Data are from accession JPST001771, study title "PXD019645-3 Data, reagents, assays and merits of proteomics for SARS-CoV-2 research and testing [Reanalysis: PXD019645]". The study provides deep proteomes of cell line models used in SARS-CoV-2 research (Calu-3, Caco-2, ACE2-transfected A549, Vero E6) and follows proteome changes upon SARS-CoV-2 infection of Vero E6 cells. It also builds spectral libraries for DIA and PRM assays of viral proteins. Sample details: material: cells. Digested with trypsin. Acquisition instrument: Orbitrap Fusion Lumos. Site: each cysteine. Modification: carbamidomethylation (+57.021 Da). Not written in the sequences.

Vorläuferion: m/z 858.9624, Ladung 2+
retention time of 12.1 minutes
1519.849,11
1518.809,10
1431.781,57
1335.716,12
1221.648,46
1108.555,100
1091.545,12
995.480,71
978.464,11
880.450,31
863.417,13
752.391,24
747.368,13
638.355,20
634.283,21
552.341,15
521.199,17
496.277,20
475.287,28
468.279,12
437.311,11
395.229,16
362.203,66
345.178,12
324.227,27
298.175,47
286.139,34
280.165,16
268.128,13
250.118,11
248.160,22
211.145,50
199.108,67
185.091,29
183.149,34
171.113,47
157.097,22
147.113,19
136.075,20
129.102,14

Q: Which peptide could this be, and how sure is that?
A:
1. TPSPLILDQNYINTK (99%)

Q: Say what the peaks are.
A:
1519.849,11 [n/a]
1518.809,10 [y13]
1431.781,57 [y12]
1335.716,12 [n/a]
1221.648,46 [y10]
1108.555,100 [y9]
1091.545,12 [y9-NH3]
995.480,71 [y8]
978.464,11 [n/a]
880.450,31 [y7]
863.417,13 [y7-NH3]
752.391,24 [y6]
747.368,13 [n/a]
638.355,20 [y5]
634.283,21 [n/a]
552.341,15 [internal-PLILD]
521.199,17 [internal-DQNY]
496.277,20 [b5]
475.287,28 [y4]
468.279,12 [a5]
437.311,11 [internal-PLIL]
395.229,16 [internal-PSPL]
362.203,66 [y3]
345.178,12 [y3-NH3]
324.227,27 [internal-PLI]
298.175,47 [internal-SPL]
286.139,34 [b3]
280.165,16 [internal-SPL-H2O]
268.128,13 [b3-H2O]
250.118,11 [n/a]
248.160,22 [y2]
211.145,50 [internal-PL]
199.108,67 [b2]
185.091,29 [internal-PS]
183.149,34 [internal-PL-CO]
171.113,47 [a2]
157.097,22 [internal-PS-CO]
147.113,19 [y1]
136.075,20 [imm Y]
129.102,14 [y1-H2O]

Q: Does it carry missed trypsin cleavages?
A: It has none.

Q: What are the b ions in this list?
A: b2, b3 and b5.